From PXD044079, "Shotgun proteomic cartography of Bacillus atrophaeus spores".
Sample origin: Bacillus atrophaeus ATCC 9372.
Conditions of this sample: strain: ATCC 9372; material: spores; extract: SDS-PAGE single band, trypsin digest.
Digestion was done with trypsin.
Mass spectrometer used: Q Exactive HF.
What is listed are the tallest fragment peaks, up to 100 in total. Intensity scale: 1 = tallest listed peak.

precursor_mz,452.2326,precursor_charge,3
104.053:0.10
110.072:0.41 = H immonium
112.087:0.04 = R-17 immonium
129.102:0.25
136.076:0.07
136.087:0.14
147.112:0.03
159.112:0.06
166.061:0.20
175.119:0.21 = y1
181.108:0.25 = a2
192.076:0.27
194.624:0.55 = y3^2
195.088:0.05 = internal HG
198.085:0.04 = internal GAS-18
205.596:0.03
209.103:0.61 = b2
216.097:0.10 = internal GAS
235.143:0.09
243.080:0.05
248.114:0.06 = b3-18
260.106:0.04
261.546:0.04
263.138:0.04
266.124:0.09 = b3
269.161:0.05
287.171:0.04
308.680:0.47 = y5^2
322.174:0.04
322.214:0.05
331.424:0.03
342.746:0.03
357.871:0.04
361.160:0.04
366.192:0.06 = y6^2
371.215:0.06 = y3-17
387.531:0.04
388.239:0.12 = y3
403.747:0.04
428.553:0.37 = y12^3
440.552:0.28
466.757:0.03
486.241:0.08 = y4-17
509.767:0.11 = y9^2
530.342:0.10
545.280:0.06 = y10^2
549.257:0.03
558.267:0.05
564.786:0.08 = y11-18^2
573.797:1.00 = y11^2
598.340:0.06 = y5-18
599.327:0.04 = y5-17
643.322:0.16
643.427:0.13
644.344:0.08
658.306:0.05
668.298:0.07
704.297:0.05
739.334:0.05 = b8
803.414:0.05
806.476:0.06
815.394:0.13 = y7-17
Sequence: AHGASVTDIDGRR (firm, 99%)
Modified residues: none; Elemental formula: C54H91N21O20; Calculated monoisotopic mass: 1353.6749 Da; Share of listed intensity explained: 63%; Cleavages seen: 8 of 12; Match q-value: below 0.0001